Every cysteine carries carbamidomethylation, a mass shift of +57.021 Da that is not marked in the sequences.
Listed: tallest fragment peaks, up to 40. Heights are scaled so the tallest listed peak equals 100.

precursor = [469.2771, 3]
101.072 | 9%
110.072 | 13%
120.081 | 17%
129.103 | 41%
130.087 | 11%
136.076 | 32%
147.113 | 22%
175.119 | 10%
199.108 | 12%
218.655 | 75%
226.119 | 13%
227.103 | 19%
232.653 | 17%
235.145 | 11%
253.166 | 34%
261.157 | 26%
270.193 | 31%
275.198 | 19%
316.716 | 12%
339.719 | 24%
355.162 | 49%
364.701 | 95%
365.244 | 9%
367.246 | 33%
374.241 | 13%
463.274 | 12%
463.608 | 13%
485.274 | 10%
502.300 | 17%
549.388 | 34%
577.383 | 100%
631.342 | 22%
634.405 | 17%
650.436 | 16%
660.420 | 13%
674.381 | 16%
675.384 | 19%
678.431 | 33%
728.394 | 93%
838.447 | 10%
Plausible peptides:
1. LRPPLTPEQINK [0.99]
Modified residues: none
Formula: C63H108N18O18
Calculated monoisotopic mass: 1404.8089 Da
Error: +0.4 ppm
Intensity explained: 76%
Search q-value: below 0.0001
Protein match: Tyrosine--tRNA ligase 2 (tyrS2, Q7N9W0)
Position in protein: 89-100
Species: Photorhabdus laumondii
Order not shown by the fragments: L1-R2
Explained peaks:
ion	m/z
imm(Q)	101.072
y1-H2O	129.103
y1-NH3	130.087
y1	147.113
b3-H2O 2+	175.119
int. TP	199.108
int. PE	227.103
b4 2+	232.653
b2-NH3	253.166
y2	261.157
b2	270.193
b6 2+	339.719
int. PEQ	355.162
y6 2+	364.701
b3	367.246
y3	374.241
p-H2O 3+	463.274
p-H2O 3+ M+1	463.608
y4-NH3	485.274
y4	502.300
a5	549.388
b5	577.383
y5	631.342
a6	650.436
b6-H2O	660.420
b6	678.431
y6	728.394

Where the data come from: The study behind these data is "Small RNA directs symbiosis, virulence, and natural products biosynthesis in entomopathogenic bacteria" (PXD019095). Sample: Photorhabdus laumondii. The peptides result from digestion with trypsin. The experiment used Q Exactive as its mass spectrometer.